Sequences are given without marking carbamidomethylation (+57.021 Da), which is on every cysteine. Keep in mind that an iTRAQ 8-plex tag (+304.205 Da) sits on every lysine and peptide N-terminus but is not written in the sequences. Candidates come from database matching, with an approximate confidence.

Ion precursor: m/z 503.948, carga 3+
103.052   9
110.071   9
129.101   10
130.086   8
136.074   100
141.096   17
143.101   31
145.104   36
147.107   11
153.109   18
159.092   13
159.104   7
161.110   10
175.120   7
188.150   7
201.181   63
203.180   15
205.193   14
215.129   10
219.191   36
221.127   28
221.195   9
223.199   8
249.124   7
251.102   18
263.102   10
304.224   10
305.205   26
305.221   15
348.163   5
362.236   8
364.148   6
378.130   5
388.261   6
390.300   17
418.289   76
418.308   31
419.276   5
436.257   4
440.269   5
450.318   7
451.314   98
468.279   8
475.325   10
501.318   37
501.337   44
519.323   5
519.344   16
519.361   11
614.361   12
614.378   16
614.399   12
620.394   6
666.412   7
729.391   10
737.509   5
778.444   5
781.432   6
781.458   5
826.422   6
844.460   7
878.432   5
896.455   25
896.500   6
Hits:
1) LTFN[Deamidated]DYK, 80%
2) LTFNDYK with an M+1 precursor, 20%
Source protein: MD-2-related lipid-recognition domain-containing protein (Ahy_A07g031635, A0A445C4M4); Measured neutral mass: 1508.822 Da
Ions assigned (first sequence):
103.052   9 [?]
110.071   9 [?]
129.101   10 [?]
130.086   8 [?]
136.074   100 [immonium Y]
141.096   17 [?]
143.101   31 [?]
145.104   36 [?]
147.107   11 [?]
153.109   18 [?]
159.092   13 [?]
159.104   7 [?]
161.110   10 [?]
175.120   7 [?]
188.150   7 [?]
201.181   63 [?]
203.180   15 [?]
205.193   14 [?]
215.129   10 [?]
219.191   36 [?]
221.127   28 [?]
221.195   9 [?]
223.199   8 [?]
249.124   7 [?]
251.102   18 [?]
263.102   10 [?]
304.224   10 [?]
305.205   26 [intact tag]
305.221   15 [?]
348.163   5 [?]
362.236   8 [?]
364.148   6 [internal TFN[Deamidated]]
378.130   5 [internal FN[Deamidated]D]
388.261   6 [?]
390.300   17 [a1]
418.289   76 [b1]
418.308   31 [?]
419.276   5 [?]
436.257   4 [?]
440.269   5 [?]
450.318   7 [?]
451.314   98 [y1]
468.279   8 [?]
475.325   10 [?]
501.318   37 [?]
501.337   44 [b2-H2O]
519.323   5 [?]
519.344   16 [b2]
519.361   11 [?]
614.361   12 [?]
614.378   16 [y2]
614.399   12 [?]
620.394   6 [?]
666.412   7 [b3]
729.391   10 [y3]
737.509   5 [?]
778.444   5 [?]
781.432   6 [b4]
781.458   5 [?]
826.422   6 [y4-H2O]
844.460   7 [y4]
878.432   5 [b5-H2O]
896.455   25 [b5]
896.500   6 [?]

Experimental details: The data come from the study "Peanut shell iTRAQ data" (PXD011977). The sample analysed here came from Arachis hypogaea. The sample: run type: fraction series; material: shell; extract: high-pH reversed-phase peptide fraction; itraq channels: mixed treatment conditions. Proteins were digested with trypsin. Instrument: TripleTOF 5600.